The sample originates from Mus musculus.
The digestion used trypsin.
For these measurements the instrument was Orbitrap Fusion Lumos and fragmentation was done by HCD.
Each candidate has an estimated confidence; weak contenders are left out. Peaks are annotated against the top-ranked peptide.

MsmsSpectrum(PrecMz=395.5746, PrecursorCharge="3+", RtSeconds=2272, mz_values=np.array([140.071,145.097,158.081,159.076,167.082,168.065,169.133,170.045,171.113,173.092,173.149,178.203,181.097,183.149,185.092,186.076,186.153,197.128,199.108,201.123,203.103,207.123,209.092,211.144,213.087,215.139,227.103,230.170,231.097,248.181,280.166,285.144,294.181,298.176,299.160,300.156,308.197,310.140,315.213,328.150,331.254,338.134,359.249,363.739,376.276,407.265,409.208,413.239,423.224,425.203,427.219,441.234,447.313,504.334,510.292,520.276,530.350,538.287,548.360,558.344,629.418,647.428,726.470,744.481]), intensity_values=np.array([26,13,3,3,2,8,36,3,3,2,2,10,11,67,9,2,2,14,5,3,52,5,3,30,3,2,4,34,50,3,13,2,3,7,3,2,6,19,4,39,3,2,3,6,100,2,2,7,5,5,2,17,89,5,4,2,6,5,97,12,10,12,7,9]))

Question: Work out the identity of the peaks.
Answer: 145.097 [int(TA-CO)]; 169.133 [int(PV-CO)]; 173.092 [int(TA)]; 183.149 [int(PI-CO)]; 197.128 [int(PV)]; 199.108 [int(EP-CO)]; 201.123 [int(VT)]; 203.103 [a2]; 209.092 [int(EP-H2O)]; 211.144 [int(PI)]; 213.087 [b2-H2O]; 227.103 [int(EP)]; 230.170 [cleaved tag]; 231.097 [b2]; 280.166 [int(PVT-H2O)]; 298.176 [int(PVT)]; 300.156 [a3]; 308.197 [int(PIP)]; 310.140 [b3-H2O]; 315.213 [y4-H2O²⁺]; 328.150 [b3]; 359.249 [y1-NH3]; 363.739 [y5-H2O²⁺]; 376.276 [y1]; 407.265 [int(PIPV)]; 413.239 [a4]; 423.224 [b4-H2O]; 441.234 [b4]; 447.313 [y2]; 510.292 [a5]; 520.276 [b5-H2O]; 530.350 [y3-H2O]; 538.287 [b5]; 548.360 [y3]; 629.418 [y4-H2O]; 647.428 [y4]; 726.470 [y5-H2O]; 744.481 [y5]

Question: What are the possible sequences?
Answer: TEPIPVTAK[+229.1629]
Estimated probability: 0.99
Lower-ranked matches: n/a

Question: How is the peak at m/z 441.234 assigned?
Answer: The peak at m/z 441.234 comes from b4, that is, the first 4 residues (TEPI), charge 1+.

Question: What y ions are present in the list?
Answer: y1, y2, y3, y4 and y5.